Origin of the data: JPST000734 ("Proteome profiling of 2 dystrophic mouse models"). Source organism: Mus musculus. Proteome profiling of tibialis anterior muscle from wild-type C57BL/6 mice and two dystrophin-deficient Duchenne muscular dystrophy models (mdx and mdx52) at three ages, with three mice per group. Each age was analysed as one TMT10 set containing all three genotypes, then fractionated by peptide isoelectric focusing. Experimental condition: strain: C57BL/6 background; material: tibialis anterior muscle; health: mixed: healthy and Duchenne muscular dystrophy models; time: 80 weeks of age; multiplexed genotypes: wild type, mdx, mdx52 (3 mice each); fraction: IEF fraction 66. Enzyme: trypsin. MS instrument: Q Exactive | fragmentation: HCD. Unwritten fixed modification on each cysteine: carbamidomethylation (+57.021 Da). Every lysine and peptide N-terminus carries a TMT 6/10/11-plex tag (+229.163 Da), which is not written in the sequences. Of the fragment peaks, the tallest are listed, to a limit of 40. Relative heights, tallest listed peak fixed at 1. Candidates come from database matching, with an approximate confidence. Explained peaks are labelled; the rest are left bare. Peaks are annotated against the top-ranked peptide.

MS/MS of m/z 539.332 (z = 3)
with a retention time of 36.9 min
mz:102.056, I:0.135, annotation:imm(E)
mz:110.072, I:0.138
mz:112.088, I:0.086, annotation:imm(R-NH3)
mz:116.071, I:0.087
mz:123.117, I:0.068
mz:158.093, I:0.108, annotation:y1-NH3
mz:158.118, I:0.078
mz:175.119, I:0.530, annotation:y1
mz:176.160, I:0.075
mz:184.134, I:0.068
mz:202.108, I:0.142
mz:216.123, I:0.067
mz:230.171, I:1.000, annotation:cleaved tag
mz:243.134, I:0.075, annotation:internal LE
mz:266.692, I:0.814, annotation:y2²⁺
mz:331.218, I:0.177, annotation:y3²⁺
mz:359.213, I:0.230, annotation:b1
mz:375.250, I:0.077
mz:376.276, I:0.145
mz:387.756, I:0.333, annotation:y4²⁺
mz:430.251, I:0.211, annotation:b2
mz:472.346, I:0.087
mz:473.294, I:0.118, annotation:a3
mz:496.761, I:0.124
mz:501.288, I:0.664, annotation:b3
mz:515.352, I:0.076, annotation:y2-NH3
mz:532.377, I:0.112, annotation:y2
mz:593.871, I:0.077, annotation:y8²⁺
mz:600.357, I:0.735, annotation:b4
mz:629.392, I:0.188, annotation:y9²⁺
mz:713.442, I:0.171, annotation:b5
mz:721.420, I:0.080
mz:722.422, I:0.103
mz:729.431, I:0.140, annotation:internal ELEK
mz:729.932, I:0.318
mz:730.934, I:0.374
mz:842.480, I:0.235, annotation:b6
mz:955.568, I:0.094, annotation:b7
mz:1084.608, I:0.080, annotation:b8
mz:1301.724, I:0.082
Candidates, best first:
* EAAVLELEKR	0.99
Modifications: only the fixed ones
Chemical formula: C66[13C]8H128N16[15N]2O21
Monoisotopic mass: 1614.9711 Da
Bond coverage: 9 of 9
Protein match: Tyrosine-protein kinase Fer (Fer, P70451)
Residues: 327-336
Species: Mus musculus
Order not fixed by the main ion series: none